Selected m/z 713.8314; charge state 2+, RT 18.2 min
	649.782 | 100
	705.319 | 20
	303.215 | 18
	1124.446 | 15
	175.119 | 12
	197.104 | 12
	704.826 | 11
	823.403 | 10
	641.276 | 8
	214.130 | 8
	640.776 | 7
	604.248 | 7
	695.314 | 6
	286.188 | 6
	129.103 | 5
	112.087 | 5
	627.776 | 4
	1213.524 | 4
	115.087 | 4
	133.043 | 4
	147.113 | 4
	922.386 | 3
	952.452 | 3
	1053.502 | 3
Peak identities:
705.319  precursor-17^2
303.215  y2
1124.446  b10
197.104  b2-17
704.826  precursor-18^2
823.403  y7
641.276  b11^2 iso1
214.130  b2
640.776  b11^2
604.248  b5
286.188  y2-17
129.103  y1-18
112.087  imm(R-17)
1213.524  y10
133.043  imm(C(cam))
147.113  y1
922.386  b8
952.452  y8
1053.502  y9
Proposed sequence: GRC[Carbamidomethyl]TEGFNSDRK
Assignment confidence: 0.99
Calculated monoisotopic mass: 1425.6419 Da | Error: +4.4 ppm | Matched intensity: 55% | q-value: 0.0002 | Source protein: Vitronectin (VTN, F6V881) | Protein positions: 26-37 | Precursor neutral mass: 1425.648 Da

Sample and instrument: The sample was sourced from Equus caballus. Experimental condition: material: synovial fluid; extract: ProteoMiner depleted. Digestion was done with trypsin. MS used: Q Exactive.